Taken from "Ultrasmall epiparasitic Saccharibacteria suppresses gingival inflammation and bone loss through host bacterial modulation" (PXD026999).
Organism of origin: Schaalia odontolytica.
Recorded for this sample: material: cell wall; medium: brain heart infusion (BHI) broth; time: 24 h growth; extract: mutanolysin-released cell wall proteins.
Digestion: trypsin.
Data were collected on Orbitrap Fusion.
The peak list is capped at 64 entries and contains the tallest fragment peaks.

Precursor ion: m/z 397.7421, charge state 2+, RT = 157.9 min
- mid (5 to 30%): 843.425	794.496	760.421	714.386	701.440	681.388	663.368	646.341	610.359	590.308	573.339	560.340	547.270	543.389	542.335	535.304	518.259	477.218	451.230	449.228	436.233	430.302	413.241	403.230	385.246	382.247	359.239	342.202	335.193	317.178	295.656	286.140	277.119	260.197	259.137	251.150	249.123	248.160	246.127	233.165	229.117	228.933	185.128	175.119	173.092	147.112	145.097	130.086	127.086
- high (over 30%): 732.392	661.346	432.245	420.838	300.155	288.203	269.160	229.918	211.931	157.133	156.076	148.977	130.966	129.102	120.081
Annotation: 156.08 [y1]; 157.13 [a2]; 185.13 [b2]; 251.15 [y2-H2O]; 269.16 [y2]; 300.16 [b3]; 342.20 [int. DLI]; 382.25 [y3]; 385.25 [a4]; 413.24 [b4]; 610.36 [y5]; 681.39 [y6]
Proposed peptide: IADLILH
Estimated confidence: 0.98
Mods: none
Elemental formula: C37H63N9O10
Theoretical neutral mass: 793.4698 Da
Error: -0.2 ppm
Cleavages seen: 6 of 6
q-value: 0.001
Order not shown by the fragments: none